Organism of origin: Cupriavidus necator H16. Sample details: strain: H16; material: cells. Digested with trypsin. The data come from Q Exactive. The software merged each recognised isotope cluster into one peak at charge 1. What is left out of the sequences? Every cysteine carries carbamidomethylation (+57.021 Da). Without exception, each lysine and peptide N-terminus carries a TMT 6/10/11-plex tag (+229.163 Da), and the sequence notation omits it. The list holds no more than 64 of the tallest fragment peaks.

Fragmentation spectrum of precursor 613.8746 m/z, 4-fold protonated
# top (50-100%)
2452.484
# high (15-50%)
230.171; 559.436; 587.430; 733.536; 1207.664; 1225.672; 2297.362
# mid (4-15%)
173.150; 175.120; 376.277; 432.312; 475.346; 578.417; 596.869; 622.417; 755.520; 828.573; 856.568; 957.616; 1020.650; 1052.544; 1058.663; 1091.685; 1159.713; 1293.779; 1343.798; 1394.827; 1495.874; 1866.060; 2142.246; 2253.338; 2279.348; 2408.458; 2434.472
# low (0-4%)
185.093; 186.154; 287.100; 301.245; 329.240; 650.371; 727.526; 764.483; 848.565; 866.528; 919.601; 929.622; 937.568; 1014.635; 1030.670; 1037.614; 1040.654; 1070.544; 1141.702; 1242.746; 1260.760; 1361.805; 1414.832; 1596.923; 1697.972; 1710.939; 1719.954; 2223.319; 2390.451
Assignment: KPATTTTTTATADKK
Certainty: 99%
Also possible: -
Molecular formula: C96[13C]16H194N22[15N]4O33
Precursor mass error: -1.1 ppm
Explained intensity: 62%
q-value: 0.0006
Source protein: Translation initiation factor IF-2 (infB, Q0K9B9)
Location: 302-316
Assigned peaks: y1 376.277, y2 733.536, y3 848.565, y4 919.601, y5 1020.650, y6 1091.685, y7++ 596.869, y8 1293.779, y9 1394.827, y10 1495.874, y11 1596.923, y12 1697.972, y14 1866.060, b1 587.430, b3 755.520, b4 856.568, b5 957.616, b6 1058.663, b7 1159.713, b8 1260.760, b9 1361.805, b13 1719.954, b6-H2O 1040.654, b7-H2O 1141.702, b8-H2O 1242.746, b9-H2O 1343.798, b10-H2O 1414.832, a1 559.436, a3 727.526, a4 828.573, a5 929.622, a6 1030.670, prec 2452.484, intact tag 230.171